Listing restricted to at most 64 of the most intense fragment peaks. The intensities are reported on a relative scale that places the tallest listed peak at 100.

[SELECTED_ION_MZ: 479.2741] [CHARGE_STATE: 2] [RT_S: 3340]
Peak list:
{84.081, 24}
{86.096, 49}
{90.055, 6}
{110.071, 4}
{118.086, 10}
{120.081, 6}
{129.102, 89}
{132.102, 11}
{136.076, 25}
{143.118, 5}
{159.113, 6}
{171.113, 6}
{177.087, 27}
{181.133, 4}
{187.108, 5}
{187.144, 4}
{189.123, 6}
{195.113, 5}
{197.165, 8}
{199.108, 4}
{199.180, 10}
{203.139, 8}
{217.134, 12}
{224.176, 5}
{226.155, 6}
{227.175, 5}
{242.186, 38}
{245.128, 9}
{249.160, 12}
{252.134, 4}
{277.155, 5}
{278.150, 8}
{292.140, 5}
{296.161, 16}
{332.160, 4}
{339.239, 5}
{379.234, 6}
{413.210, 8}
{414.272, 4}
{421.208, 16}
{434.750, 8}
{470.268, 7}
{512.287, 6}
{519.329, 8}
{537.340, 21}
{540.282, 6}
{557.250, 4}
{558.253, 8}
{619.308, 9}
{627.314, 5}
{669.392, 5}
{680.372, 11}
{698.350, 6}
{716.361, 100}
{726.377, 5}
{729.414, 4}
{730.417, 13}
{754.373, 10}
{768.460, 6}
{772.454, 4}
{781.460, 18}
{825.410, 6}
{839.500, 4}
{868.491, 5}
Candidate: KIPPTPFSA
Confidence: confident, 99%
Mods: none | Elemental formula: C46H72N10O12 | Precursor error: +0.6 ppm | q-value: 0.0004 | Protein match: U1 small nuclear ribonucleoprotein C (SNRPC, P09234) | Residues: 61-69 | Observed mass: 956.534 Da | Order taken from the database: K1-I2, P4-T5, P6-F7
Interpreted peaks: 90.055 y1, 177.087 y2, 421.208 y4, 619.308 y6, 716.361 y7, 242.186 b2, 339.239 b3, 537.340 b5, 781.460 b7, 868.491 b8, 434.750 b8(2+), 698.350 y7-H2O, 224.176 b2-H2O, 519.329 b5-H2O, 470.268 p-H2O(2+), 171.113 internal PT-CO, 195.113 internal PP, 199.108 internal PT, 217.134 internal PF-CO, 245.128 internal PF, 278.150 internal PPT-H2O, 296.161 internal PPT, 332.160 internal PFS, 540.282 internal PPTPF, 627.314 internal PPTPFS, 84.081 imm K-NH3, 86.096 imm L/I, 120.081 imm F

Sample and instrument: The sample comes from Homo sapiens. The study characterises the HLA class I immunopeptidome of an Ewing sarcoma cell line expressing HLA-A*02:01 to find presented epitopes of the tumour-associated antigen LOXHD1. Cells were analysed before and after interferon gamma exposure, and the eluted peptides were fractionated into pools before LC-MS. The sample: run type: fraction series; strain: SK-N-MC expressing HLA-A*02:01; material: cells; health: Ewing sarcoma; treatment: interferon gamma; dose: 100 IU/mL; time: 24 h; extract: HLA class I peptides (bb7.2 immunoprecipitation); fraction: 8. Enzyme: none (no digestion step). Instrument: Orbitrap Fusion (fragmentation by HCD).